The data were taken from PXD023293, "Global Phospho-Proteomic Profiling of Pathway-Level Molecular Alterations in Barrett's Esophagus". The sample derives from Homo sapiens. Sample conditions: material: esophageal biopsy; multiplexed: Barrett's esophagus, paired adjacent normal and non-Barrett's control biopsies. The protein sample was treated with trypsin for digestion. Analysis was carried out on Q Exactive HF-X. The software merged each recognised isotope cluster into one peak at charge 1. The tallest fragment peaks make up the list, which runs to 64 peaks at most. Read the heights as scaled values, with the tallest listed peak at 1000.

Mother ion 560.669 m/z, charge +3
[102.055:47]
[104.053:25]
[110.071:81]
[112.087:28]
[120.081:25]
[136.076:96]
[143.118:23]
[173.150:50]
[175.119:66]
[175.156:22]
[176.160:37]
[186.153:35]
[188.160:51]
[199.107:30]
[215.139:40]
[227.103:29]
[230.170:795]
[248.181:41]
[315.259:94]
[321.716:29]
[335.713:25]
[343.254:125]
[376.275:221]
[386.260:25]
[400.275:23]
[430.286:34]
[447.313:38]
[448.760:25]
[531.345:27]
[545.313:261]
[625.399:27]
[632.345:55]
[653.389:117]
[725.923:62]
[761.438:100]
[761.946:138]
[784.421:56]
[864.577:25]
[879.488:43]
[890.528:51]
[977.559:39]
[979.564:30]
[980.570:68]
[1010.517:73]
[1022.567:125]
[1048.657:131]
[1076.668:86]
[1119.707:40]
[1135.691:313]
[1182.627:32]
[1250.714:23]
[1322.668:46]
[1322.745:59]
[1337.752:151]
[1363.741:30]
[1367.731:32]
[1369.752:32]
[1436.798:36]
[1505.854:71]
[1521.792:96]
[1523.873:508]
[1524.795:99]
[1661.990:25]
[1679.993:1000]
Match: (+229.16)-LSDSPSMK(+229.16)K(+229.16) [secure]
Formula: C65[13C]12H133N14[15N]3O21S; Bond coverage: 6 of 8; Organism: Homo sapiens; Measured neutral mass: 1678.985 Da; Residues the ladder does not order: P5-S6, M7-K8
Assigned peaks:
104.05  imm M
230.17  intact tag
315.26  a(1)
343.25  b(1)
376.28  y(1)
430.29  b(2)
545.31  b(3)
632.35  b(4)
864.58  y(3)
1048.66  y(5)
1135.69  y(6)
1250.71  y(7)
1337.75  y(8)
1679.99  parent